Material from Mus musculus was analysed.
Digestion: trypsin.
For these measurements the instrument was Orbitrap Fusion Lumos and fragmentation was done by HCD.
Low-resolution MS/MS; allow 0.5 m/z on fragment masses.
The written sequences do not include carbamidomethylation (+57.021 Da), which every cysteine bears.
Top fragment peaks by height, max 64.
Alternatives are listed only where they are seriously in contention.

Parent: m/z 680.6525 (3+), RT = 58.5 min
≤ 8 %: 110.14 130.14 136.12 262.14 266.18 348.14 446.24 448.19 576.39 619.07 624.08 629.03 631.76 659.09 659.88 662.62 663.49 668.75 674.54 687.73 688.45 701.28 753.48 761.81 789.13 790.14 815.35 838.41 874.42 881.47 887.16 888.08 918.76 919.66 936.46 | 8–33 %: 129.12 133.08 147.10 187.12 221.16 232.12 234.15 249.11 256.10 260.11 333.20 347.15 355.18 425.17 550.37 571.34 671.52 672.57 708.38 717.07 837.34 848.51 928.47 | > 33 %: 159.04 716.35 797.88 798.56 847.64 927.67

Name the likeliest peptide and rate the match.
SVCVYGGGDRDGQIQDVSK
ID confidence: 99%
Alternative assignments: none found

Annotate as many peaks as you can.
y(1) at 147.10 | y(2) at 234.15 | y(3) at 333.20 | y(5) at 576.39 | y(8) at 874.42 | y(14)++ at 716.35 | y(15)++ at 797.88 | y(16)++ at 847.64 | y(17)++ at 927.67 | b(2) at 187.12 | b(3) at 347.15 | b(4) at 446.24 | y(1)-H2O at 129.12 | y(6)-H2O at 671.52 | a(2) at 159.04 | immonium Y at 136.12

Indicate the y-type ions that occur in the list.
y1, y2, y3, y5, y8, y14, y15, y16 and y17.

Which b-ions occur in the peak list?
b2, b3 and b4.

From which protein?
RNA helicase (Ddx43, D3Z6P9), residues 344 to 362.

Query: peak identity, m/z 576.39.
m/z 576.39 is assigned as y(5), that is, the last 5 residues (QDVSK), charge 1+.